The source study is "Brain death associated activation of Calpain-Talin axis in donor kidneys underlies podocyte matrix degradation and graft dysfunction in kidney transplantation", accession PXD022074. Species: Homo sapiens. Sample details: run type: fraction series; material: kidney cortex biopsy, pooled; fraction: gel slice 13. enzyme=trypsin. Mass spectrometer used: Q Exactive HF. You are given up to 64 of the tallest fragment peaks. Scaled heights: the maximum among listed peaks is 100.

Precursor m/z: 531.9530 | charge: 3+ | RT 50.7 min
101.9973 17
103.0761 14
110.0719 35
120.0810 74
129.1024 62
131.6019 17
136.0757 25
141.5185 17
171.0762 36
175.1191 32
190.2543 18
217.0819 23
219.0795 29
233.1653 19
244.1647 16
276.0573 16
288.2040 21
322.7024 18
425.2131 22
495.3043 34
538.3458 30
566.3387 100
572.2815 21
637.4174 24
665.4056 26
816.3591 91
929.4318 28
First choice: RIPQAVIDEFYSR [near certain]
Matched intensity: 59%; Protein: V-type proton ATPase subunit B, kidney isoform (ATP6V1B1, P15313); Stretches of unproven order: R1-Q4, D8-E9, Y11-S12
Peak annotations: 120.0810 is imm(F); 136.0757 is imm(Y); 175.1191 is y1; 425.2131 is y3; 495.3043 is b4; 538.3458 is a5; 566.3387 is b5; 572.2815 is y4; 637.4174 is a6; 665.4056 is b6; 816.3591 is y6; 929.4318 is y7